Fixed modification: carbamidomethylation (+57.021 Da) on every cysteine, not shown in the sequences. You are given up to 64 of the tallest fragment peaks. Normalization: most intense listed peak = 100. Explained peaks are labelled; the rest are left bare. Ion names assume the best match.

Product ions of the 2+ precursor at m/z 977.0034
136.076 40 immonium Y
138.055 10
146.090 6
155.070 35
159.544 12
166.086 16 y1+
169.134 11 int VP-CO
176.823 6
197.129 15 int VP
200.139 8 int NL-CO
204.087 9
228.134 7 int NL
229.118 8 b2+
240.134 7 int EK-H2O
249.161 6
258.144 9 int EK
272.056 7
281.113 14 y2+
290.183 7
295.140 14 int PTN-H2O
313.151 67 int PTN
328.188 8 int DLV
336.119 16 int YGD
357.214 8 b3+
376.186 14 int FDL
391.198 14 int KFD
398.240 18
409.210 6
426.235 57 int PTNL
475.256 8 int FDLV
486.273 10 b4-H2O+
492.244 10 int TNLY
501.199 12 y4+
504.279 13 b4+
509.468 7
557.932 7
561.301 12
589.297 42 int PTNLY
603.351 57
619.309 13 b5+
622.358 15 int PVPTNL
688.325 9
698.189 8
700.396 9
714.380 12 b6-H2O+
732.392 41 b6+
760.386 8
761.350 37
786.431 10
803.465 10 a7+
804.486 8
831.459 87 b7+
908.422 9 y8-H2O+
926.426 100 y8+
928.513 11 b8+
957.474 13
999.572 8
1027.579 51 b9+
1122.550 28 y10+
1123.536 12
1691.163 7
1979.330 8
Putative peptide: VEKFDLVPVPTNLYGDF (confidence 99%)
Mods: none; Theoretical neutral mass: 1951.9931 Da; Error: -0.5 ppm; Explained intensity: 70%; Backbone bonds with an ion: 11 of 16; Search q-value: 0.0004; Protein match: Gelsolin (GSN, P06396); Position in protein: 73-89; Taxon: Homo sapiens; Specificity: one end was not made by the enzyme; Order not shown by the fragments: V1-E2, P10-L13, Y14-G15

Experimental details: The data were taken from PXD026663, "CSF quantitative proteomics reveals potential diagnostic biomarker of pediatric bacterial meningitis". Organism of origin: Homo sapiens. Sample conditions: material: cerebrospinal fluid. Proteolysis: trypsin. The peptides were measured on Q Exactive. Fragment m/z values are singly charged equivalents where a charge could be assigned, and as recorded otherwise.